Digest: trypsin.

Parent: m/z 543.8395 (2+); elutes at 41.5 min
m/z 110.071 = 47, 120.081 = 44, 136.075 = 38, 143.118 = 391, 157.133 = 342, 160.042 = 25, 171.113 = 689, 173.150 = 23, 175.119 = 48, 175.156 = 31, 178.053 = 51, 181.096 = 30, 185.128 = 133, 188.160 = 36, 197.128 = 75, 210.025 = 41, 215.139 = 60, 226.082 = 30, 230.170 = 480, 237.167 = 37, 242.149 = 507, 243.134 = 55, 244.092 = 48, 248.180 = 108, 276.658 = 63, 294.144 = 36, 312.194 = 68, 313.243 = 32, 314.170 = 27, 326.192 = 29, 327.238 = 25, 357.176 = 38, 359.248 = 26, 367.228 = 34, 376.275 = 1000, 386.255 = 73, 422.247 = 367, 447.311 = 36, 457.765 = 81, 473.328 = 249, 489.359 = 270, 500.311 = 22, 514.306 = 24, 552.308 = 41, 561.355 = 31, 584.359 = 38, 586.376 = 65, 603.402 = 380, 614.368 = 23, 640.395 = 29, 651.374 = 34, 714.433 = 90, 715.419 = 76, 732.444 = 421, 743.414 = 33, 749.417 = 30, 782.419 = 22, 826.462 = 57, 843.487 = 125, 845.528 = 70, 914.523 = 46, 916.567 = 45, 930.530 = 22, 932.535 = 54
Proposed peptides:
* AVAIENLK[+229.1629] (98%)
Chemical formula: C46[13C]4H88N11[15N]O14; Theoretical neutral mass: 1085.6647 Da; Precursor error: -0.3 ppm; Matched intensity: 69%; Bonds covered: 6 of 7; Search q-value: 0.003; Precursor neutral mass: 1085.664 Da; Order taken from the database: A1-V2
Identified fragments: 143.118 = a2; 157.133 = AI-CO internal; 171.113 = b2; 185.128 = AI internal; 215.139 = IE-CO internal; 226.082 = EN-H2O internal; 230.170 = whole tag; 242.149 = b3; 243.134 = IE internal; 244.092 = EN internal; 314.170 = AIE internal; 357.176 = IEN internal; 359.248 = y1-NH3; 376.275 = y1; 489.359 = y2; 586.376 = y3-NH3; 603.402 = y3; 714.433 = y4-H2O; 715.419 = y4-NH3; 732.444 = y4; 845.528 = y5; 916.567 = y6